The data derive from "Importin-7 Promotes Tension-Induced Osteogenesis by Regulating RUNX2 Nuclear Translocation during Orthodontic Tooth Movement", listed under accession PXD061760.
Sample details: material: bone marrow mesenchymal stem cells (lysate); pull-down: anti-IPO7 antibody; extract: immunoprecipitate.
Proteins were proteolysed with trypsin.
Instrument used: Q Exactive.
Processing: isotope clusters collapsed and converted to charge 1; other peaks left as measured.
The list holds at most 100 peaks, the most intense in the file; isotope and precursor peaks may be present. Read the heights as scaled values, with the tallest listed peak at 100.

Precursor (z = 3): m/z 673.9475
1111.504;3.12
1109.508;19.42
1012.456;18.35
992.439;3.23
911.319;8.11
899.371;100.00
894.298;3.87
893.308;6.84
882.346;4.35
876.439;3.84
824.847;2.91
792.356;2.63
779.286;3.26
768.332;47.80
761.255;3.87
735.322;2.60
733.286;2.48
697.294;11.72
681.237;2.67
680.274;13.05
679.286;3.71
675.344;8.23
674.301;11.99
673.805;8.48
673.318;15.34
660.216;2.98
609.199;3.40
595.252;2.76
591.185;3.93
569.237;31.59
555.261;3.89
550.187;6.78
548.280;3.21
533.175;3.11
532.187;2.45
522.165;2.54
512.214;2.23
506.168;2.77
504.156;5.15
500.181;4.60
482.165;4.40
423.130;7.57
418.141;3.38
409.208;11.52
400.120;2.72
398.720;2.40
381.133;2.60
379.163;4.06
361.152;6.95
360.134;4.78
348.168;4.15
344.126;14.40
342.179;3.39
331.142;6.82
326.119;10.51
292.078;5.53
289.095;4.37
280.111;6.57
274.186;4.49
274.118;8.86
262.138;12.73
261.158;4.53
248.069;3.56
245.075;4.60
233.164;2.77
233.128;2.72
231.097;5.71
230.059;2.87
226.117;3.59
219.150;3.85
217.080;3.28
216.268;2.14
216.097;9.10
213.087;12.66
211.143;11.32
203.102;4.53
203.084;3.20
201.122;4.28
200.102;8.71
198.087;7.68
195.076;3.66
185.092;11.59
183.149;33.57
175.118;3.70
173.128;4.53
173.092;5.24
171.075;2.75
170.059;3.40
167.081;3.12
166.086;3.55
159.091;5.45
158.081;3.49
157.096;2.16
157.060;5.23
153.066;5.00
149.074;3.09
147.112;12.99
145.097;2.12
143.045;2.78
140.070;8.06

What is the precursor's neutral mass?
The value is 2018.821 Da, the product of (m/z − 1.00728) and 3.

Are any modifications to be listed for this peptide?
Yes. To report: carbamidomethylation on C4 and carbamidomethylation on C14.

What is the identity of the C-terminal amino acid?
K (lysine).

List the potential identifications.
1. ETMC(+57.02)SSTNPIMAQC(+57.02)FDK	almost certain, 99%

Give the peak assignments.
147.112 (y1), 262.138 (y2), 409.208 (y3), 569.237 (y4), 697.294 (y5), 768.332 (y6), 899.371 (y7), 1012.456 (y8), 1109.508 (y9), 555.261 (y9(2+)), 231.097 (b2), 522.165 (b4), 609.199 (b5), 911.319 (b8), 679.286 (y5-H2O), 680.274 (y5-NH3), 882.346 (y7-NH3), 213.087 (b2-H2O), 344.126 (b3-H2O), 504.156 (b4-H2O), 591.185 (b5-H2O), 893.308 (b8-H2O), 894.298 (b8-NH3), 203.102 (a2), 183.149 (internal PI-CO), 198.087 (internal TN-H2O), 200.102 (internal AQ), 203.084 (internal MA), 211.143 (internal PI), 216.097 (internal TN), 230.059 (internal C(+57.02)S-H2O), 248.069 (internal C(+57.02)S), 289.095 (internal QC(+57.02)), 292.078 (internal MC(+57.02)), 331.142 (internal MAQ), 360.134 (internal AQC(+57.02)), 423.130 (internal C(+57.02)FD)

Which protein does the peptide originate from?
Unconventional myosin-Ic (Myo1c, Q63355), residues 553 to 569.

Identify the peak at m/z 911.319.
The signal at m/z 911.319 is annotated b8: the first 8 residues (ETMCSSTN), charge 1+.

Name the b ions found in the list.
b2, b4, b5 and b8.

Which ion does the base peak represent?
That's y7 at m/z 899.371, in other words the last 7 residues (MAQCFDK), charge 1+.